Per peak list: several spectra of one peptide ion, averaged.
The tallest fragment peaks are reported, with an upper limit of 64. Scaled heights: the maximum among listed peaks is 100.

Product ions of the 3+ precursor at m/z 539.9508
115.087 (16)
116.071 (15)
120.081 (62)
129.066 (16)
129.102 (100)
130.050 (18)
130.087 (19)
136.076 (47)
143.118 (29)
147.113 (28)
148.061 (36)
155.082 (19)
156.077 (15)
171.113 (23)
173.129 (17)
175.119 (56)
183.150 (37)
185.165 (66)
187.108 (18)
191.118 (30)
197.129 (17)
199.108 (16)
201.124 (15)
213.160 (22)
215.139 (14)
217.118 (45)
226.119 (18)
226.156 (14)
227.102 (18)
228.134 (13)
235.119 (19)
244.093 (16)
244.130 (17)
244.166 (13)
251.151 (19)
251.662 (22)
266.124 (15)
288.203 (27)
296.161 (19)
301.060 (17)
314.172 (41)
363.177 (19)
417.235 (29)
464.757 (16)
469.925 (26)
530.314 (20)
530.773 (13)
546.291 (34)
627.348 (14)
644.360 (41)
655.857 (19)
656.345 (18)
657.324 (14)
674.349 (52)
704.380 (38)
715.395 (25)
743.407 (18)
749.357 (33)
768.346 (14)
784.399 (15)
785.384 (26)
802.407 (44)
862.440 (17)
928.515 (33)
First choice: RM(ox)LINATQQEELR [secure]
Monoisotopic mass: 1616.8304 Da
Bonds covered: 8 of 12
Source protein: Ribonuclease E (rne, P21513)
Location: 3-15
What each peak is: 175.12: y1, 288.20: y2, 314.17: b5-NH3 2+, 530.31: b4, 546.29: y4, 644.36: b5, 656.35: y5-H2O, 657.32: y5-NH3, 674.35: y5, 715.40: b6, 784.40: y6-H2O, 785.38: y6-NH3, 802.41: y6

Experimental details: This one is from Escherichia coli. Ion dissociation was performed by HCD.